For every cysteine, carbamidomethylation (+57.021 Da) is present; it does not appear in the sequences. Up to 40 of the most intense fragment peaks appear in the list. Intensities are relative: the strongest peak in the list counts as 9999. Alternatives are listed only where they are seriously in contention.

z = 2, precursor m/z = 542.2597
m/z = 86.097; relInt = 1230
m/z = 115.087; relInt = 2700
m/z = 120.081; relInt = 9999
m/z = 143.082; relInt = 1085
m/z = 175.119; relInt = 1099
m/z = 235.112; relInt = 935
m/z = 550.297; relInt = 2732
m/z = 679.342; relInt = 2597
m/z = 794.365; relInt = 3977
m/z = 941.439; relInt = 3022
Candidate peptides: {"AAFDEFVER": "confident"}
Chemical formula: C49H70N12O16 | Calculated monoisotopic mass: 1082.5033 Da | Precursor mass error: +1.5 ppm | Intensity explained: 93% | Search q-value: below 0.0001 | Stretches of unproven order: F6-E8
Fragment matches: 115.087 a2 | 120.081 imm. F | 143.082 b2 | 175.119 y1 | 550.297 y4 | 679.342 y5 | 794.365 y6 | 941.439 y7

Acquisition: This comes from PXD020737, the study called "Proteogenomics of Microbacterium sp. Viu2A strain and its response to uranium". Organism: Microbacterium sp. Shotgun proteomics of the bacterium Microbacterium sp. Viu2A exposed to 10 µM uranyl nitrate versus an unexposed control. Cells were sampled 30 min, 4 h and 24 h after exposure, and proteins were identified against a database derived from the strain's complete genome. Sample conditions: strain: Viu2A. The peptides result from digestion with trypsin. For these measurements the instrument was Q Exactive HF.